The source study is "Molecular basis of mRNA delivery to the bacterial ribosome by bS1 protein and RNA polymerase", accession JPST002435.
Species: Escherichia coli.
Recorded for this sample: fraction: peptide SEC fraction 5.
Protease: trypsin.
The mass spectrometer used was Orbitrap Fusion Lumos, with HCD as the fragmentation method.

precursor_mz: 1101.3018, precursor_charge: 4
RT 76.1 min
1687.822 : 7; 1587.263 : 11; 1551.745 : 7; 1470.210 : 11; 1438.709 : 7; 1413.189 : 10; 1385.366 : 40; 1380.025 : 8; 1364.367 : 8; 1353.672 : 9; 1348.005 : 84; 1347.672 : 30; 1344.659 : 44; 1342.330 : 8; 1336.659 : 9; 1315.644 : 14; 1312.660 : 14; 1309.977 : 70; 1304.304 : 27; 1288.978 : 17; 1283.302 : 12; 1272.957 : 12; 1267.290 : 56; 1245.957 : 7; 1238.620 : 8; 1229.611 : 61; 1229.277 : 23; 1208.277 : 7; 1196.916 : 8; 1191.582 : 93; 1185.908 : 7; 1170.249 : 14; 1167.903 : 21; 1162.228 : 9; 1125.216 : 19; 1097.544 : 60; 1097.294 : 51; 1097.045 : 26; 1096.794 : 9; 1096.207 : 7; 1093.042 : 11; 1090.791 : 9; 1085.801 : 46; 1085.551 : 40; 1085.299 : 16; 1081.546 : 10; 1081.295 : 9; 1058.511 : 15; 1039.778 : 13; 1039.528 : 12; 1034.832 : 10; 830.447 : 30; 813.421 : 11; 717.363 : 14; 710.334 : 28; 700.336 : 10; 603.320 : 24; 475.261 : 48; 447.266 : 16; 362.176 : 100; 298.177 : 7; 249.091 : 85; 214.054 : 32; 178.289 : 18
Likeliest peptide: TM[Oxidation]LLQNIAQSIAYNHPDC[Carbamidomethyl]VLMVLLIDERPEEVTEM[Oxidation]QR (0.85)
Modifications: oxidation on M2, carbamidomethylation on C18 and oxidation on M35; Elemental formula: C188H309N51O62S4; Monoisotopic mass: 4401.1477 Da; From protein: Transcription termination factor Rho (rho, P0AG32); Taxon: Escherichia coli; Measured neutral mass: 4401.178 Da
Marked peaks: b2 = 249.091; b3-CH4SO = 298.177; b3 = 362.176; a4 = 447.266; b4 = 475.261; b5 = 603.320; b6-NH3 = 700.336; y11^2+ = 710.334; b6 = 717.363; b7-NH3 = 813.421; b7 = 830.447; y25^3+ = 1034.832; y26^3+ = 1058.511; prec-CH4SO^4+ = 1085.299; prec-CH4SO^4+ M+1 = 1085.551; prec-CH4SO^4+ M+2 = 1085.801; y27^3+ = 1096.207; prec-H2O^4+ = 1096.794; prec-NH3^4+ = 1097.045; prec-NH3^4+ M+1 = 1097.294; prec-NH3^4+ M+2 = 1097.544; y28^3+ = 1125.216; y29^3+ = 1167.903; y30^3+ = 1191.582; y31^3+ = 1229.277; y20-H2O^2+ = 1229.611; y20^2+ = 1238.620; y32^3+ = 1267.290; y33^3+ = 1309.977; b23-H2O^2+ = 1312.660; y22^2+ = 1344.659; y34^3+ = 1347.672; y34^3+ M+1 = 1348.005; y35^3+ = 1385.366; y23^2+ = 1413.189; y24^2+ = 1470.210; y25^2+ = 1551.745; y26^2+ = 1587.263